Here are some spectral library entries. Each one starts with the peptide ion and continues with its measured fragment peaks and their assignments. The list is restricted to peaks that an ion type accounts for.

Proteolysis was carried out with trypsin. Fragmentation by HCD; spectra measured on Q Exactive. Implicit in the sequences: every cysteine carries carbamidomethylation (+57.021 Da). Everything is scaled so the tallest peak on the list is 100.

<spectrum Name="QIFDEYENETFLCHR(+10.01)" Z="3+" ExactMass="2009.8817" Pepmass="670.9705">
<x>101.072 102.056 110.072 120.081 136.076 185.127 214.155 224.140 231.097 235.108 242.150 263.104 322.186 392.145 482.215 595.299 689.810 742.361 843.407 1086.494</x>
<int>21 38 31 100 61 20 23 8 5 22 7 7 6 8 15 8 6 18 16 6</int>
<annotation>"a1" "imm E" "imm H" "imm F" "imm Y" "y1" "a2" "b2-18" "internal ET" "internal FD-28" "b2" "internal FD" "y2" "internal FDE" "y3" "y4" "y10^2+" "y5" "y6" "y8"</annotation>
</spectrum>
Confidence in the match: 0.99

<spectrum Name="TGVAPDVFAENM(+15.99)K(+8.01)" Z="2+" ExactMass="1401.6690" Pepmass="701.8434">
<x>102.056 120.081 129.102 131.082 137.117 141.066 155.128 157.097 159.077 171.113 185.093 213.088 230.151 240.135 258.145 284.125 301.188 312.156 329.182 352.207 383.190 416.206 537.756 545.248 552.287 573.270 616.287 659.305 699.352 763.353 862.424 913.454 977.445 1010.505 1074.500 1081.535 1145.534</x>
<int>3 7 6 9 24 3 7 3 31 6 8 25 3 3 100 7 4 19 18 8 3 10 20 8 6 5 14 3 9 23 11 3 3 31 39 3 14</int>
<annotation>"imm E" "imm F" "internal GV-28" "a2" "y1-18" "b2-18" "y1" "internal GV" "b2" "internal VA" "internal PD-28" "internal PD" "a3" "b3-18" "b3" "internal APD" "a4" "internal PDV" "b4" "y3-64" "internal VAPD" "y3" "y9^2+" "y4" "y5-64" "y10^2+" "y5" "internal PDVFAE" "y6-64" "y6" "y7" "y8-64" "y8" "y9-64" "y9" "y10-64" "y10"</annotation>
</spectrum>
Confidence in the match: 0.99